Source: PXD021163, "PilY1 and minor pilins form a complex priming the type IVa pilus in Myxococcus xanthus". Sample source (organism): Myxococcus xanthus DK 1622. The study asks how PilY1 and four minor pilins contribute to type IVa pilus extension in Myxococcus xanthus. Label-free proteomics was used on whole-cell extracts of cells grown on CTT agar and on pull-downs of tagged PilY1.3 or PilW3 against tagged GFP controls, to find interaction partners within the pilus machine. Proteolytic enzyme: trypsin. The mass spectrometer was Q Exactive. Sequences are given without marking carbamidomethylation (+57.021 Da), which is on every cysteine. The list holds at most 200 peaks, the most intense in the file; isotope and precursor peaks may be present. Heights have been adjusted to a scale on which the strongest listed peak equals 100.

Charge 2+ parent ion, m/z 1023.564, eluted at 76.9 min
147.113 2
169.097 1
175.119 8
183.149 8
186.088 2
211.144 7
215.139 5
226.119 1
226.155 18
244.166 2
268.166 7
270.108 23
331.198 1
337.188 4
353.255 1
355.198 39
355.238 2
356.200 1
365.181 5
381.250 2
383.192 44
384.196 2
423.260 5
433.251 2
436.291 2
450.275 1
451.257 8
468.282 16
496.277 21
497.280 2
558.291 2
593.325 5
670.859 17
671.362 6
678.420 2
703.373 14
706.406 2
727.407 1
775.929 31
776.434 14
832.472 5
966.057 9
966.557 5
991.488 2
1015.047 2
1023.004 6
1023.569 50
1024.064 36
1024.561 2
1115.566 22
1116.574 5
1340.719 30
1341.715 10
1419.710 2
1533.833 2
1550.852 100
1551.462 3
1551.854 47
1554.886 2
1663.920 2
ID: DGPLIPLPKPSIDTGAGLER - 90%
Mods: none
Molecular formula: C91H152N24O29
Monoisotopic mass: 2045.1157 Da
Intensity explained: 93%
From protein: Alanine--tRNA ligase (alaS, Q1D084)
Taxon: Myxococcus xanthus
Fragment annotation:
175.119: y1
183.149: internal PL-CO
186.088: internal GAG
211.144: internal PL
226.155: internal PK
268.166: internal GPL
270.108: b3
355.198: a4
356.200: a4+i
365.181: b4-H2O
381.250: internal GPLI
383.192: b4
384.196: b4+i
436.291: internal PLPK
468.282: a5
496.277: b5
497.280: b5+i
558.291: y11^2
593.325: b6
670.859: y13^2
671.362: y13^2+i
678.420: a7
703.373: y7
706.406: b7
727.407: y14^2
775.929: y15^2
776.434: y15^2+i
832.472: y16^2
966.057: y19^2
966.557: y19^2+i
1015.047: precursor-NH3^2
1023.569: precursor^2
1024.064: precursor^2+i
1024.561: precursor^2+2i
1115.566: y11
1116.574: y11+i
1340.719: y13
1341.715: y13+i
1533.833: y15-NH3
1550.852: y15
1551.854: y15+i
1663.920: y16